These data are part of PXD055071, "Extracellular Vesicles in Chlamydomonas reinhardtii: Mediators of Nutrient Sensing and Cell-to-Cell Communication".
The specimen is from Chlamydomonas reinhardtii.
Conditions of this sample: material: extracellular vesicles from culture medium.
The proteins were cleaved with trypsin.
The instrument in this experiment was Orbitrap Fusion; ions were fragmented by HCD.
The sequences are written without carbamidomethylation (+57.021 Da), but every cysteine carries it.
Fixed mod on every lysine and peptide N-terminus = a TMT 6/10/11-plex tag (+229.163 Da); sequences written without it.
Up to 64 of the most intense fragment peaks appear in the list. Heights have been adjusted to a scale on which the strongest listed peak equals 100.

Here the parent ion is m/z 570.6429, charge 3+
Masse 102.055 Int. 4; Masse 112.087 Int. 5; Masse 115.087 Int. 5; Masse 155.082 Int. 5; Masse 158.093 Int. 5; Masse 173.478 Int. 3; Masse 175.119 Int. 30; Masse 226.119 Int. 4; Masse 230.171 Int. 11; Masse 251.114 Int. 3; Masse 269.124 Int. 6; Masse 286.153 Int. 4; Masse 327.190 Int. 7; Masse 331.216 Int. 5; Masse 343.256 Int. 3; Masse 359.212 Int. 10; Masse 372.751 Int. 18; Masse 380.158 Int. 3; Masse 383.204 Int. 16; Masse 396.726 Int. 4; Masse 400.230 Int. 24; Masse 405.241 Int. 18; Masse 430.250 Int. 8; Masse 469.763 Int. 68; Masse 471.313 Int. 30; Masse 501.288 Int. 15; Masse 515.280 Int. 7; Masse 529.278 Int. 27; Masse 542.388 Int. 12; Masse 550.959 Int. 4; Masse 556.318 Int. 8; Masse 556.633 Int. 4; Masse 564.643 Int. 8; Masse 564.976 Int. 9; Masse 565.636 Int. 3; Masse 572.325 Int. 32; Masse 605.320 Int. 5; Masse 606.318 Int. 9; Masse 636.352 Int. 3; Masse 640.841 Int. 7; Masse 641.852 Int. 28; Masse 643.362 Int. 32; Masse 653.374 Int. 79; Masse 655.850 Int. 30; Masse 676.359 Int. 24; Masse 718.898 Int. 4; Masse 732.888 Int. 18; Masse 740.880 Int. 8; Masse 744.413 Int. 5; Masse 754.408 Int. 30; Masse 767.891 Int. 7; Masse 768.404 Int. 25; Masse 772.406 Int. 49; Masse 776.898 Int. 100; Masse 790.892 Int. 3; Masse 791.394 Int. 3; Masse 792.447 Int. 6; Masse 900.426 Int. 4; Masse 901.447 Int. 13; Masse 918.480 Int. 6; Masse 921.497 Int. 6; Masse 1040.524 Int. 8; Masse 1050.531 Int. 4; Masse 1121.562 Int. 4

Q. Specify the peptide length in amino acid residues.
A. 15 residues.

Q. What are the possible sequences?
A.
* EAAAAEERPGVPGAR | 99%

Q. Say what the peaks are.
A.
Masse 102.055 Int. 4 immonium E; Masse 112.087 Int. 5 immonium R-NH3; Masse 115.087 Int. 5 ?; Masse 155.082 Int. 5 internal-PG; Masse 158.093 Int. 5 y1-NH3; Masse 173.478 Int. 3 ?; Masse 175.119 Int. 30 y1; Masse 226.119 Int. 4 internal-PGA; Masse 230.171 Int. 11 tag ion; Masse 251.114 Int. 3 ?; Masse 269.124 Int. 6 ?; Masse 286.153 Int. 4 y3-NH3; Masse 327.190 Int. 7 y7++; Masse 331.216 Int. 5 a1; Masse 343.256 Int. 3 ?; Masse 359.212 Int. 10 b1; Masse 372.751 Int. 18 ?; Masse 380.158 Int. 3 ?; Masse 383.204 Int. 16 y4-NH3; Masse 396.726 Int. 4 y8-NH3++; Masse 400.230 Int. 24 y4; Masse 405.241 Int. 18 y8++; Masse 430.250 Int. 8 b2; Masse 469.763 Int. 68 y9++; Masse 471.313 Int. 30 ?; Masse 501.288 Int. 15 b3; Masse 515.280 Int. 7 ?; Masse 529.278 Int. 27 b8++; Masse 542.388 Int. 12 ?; Masse 550.959 Int. 4 ?; Masse 556.318 Int. 8 y6; Masse 556.633 Int. 4 ?; Masse 564.643 Int. 8 precursor-H2O+++; Masse 564.976 Int. 9 precursor-H2O+++ iso1; Masse 565.636 Int. 3 ?; Masse 572.325 Int. 32 b4; Masse 605.320 Int. 5 y12++; Masse 606.318 Int. 9 b10++; Masse 636.352 Int. 3 y7-NH3; Masse 640.841 Int. 7 y13++; Masse 641.852 Int. 28 ?; Masse 643.362 Int. 32 b5; Masse 653.374 Int. 79 y7; Masse 655.850 Int. 30 b11++; Masse 676.359 Int. 24 y14++; Masse 718.898 Int. 4 ?; Masse 732.888 Int. 18 b13++; Masse 740.880 Int. 8 ?; Masse 744.413 Int. 5 a6; Masse 754.408 Int. 30 ?; Masse 767.891 Int. 7 ?; Masse 768.404 Int. 25 b14++; Masse 772.406 Int. 49 b6; Masse 776.898 Int. 100 ?; Masse 790.892 Int. 3 ?; Masse 791.394 Int. 3 ?; Masse 792.447 Int. 6 y8-NH3; Masse 900.426 Int. 4 ?; Masse 901.447 Int. 13 b7; Masse 918.480 Int. 6 ?; Masse 921.497 Int. 6 y9-NH3; Masse 1040.524 Int. 8 b8-NH3; Masse 1050.531 Int. 4 y10-NH3; Masse 1121.562 Int. 4 y11-NH3

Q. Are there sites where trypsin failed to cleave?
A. No.

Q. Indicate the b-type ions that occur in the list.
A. b1, b2, b3, b4, b5, b6, b7, b8, b10, b11, b13 and b14.

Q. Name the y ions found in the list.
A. y1, y4, y6, y7, y8, y9, y12, y13 and y14.